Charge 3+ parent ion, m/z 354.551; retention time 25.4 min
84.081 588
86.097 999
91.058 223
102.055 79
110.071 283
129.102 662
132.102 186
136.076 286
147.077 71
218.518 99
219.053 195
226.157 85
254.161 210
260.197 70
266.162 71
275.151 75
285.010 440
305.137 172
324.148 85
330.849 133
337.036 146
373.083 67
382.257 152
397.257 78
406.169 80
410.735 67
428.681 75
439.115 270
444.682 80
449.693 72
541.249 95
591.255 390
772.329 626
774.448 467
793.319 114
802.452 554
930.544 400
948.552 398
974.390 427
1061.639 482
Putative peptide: RPKPWHKL (near certain, 99%)
Modified residues: none | Theoretical neutral mass: 1060.6294 Da | Share of listed intensity explained: 44% | Bonds covered: 5 of 7 | Order not shown by the fragments: R1-P2, P4-W5
Matched peaks:
  86.097 imm L/I
  84.081 imm K-NH3
  802.452 b6
  1061.639 precursor
  774.448 a6
  930.544 b7
  110.071 imm H
  254.161 b2
  132.102 y1
  382.257 b3
  397.257 y3
  260.197 y2

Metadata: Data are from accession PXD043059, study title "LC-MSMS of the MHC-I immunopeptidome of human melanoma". Source organism: Homo sapiens. The sample: extract: MHC class I immunoprecipitated peptides. The spectra come from peptides that were not subjected to protease digestion. MS instrument: orbitrap.